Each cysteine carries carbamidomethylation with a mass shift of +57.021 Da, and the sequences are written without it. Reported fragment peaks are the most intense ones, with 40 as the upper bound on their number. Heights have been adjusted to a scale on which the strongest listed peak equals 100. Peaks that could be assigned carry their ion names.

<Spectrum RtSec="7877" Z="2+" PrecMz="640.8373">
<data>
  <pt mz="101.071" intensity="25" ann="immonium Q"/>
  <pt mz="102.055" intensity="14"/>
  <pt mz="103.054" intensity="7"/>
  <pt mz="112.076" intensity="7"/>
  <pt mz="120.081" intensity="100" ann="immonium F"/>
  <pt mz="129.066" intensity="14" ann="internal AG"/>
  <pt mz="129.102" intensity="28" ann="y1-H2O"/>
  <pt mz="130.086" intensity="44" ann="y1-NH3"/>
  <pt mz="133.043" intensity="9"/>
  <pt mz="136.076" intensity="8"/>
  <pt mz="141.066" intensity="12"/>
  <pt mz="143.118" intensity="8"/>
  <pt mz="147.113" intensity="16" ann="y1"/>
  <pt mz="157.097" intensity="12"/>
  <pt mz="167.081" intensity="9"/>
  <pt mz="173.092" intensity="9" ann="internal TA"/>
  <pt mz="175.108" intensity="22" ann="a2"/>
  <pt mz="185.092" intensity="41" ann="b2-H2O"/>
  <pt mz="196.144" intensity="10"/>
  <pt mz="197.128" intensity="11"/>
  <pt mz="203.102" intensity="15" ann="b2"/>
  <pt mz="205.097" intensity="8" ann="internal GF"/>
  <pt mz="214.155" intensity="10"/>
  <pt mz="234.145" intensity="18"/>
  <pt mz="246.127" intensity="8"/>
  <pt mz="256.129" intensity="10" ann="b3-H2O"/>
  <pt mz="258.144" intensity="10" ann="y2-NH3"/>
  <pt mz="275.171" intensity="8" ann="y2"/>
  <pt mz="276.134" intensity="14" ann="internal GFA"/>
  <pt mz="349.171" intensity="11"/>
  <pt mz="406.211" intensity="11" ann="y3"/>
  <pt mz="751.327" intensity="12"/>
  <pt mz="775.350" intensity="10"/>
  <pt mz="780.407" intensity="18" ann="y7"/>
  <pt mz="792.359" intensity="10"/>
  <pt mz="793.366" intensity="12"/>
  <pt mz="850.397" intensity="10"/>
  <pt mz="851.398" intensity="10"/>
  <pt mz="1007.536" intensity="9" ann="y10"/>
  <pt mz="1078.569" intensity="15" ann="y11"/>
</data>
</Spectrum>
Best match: TTAGGIGFAVMQK
How sure: 0.99
Molecular formula: C56H93N15O17S
Monoisotopic mass: 1279.6595 Da
Matched intensity: 65%
Cleavages seen: 6 of 12
Protein match: Calponin-homology (CH) domain-containing protein (Bma-cpn-3, A0A4E9FIT2)
Residues: 5-17
Organism: Brugia malayi
Observed mass: 1279.660 Da
Order not fixed by the main ion series: G4-I6, G7-V10

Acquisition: Derived from Brugia malayi. The proteins had been digested by trypsin. Instrument of acquisition: Q Exactive.